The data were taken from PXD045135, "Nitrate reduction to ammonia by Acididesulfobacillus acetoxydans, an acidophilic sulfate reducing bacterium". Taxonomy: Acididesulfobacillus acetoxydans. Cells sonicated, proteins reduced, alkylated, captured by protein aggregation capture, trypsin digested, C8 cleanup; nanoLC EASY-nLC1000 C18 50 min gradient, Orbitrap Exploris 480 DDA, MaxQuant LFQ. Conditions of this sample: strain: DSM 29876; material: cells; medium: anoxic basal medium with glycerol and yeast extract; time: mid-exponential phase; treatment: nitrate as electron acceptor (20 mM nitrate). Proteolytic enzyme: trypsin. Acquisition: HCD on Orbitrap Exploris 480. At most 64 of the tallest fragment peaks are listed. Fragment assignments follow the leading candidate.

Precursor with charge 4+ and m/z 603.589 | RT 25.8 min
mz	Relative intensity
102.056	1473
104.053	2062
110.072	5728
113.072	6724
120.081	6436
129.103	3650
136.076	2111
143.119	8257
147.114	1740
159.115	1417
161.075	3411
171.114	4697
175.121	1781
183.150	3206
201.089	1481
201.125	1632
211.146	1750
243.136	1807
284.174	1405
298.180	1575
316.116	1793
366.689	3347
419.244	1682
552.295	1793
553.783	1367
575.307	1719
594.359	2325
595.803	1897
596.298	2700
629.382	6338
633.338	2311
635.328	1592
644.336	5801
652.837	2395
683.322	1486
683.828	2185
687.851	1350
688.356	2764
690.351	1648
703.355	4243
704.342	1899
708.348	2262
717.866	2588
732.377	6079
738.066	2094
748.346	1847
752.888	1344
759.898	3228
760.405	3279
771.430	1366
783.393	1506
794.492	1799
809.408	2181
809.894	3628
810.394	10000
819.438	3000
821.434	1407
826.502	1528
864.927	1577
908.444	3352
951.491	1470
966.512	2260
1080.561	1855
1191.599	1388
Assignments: {"y1 +K": 147.114, "y3^2 +GL": 159.115, "y10^2": 552.295, "y12^2 +SN": 652.837, "y13^2 +T": 703.355, "y14^2 +L": 759.898, "b7": 794.492, "y1-H2O": 129.103, "immonium E": 102.056, "y14^2 iso1": 760.405}
Call: AKERPLVVLTSNGERELSDGLK
How sure: very likely, 90%
Competing matches: nothing close
Elemental formula: C103H179N31O35
Calculated mass: 2410.3180 Da
Matched intensity: 14%
Backbone bonds with an ion: 7 of 21
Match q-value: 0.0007
Observed mass: 2410.327 Da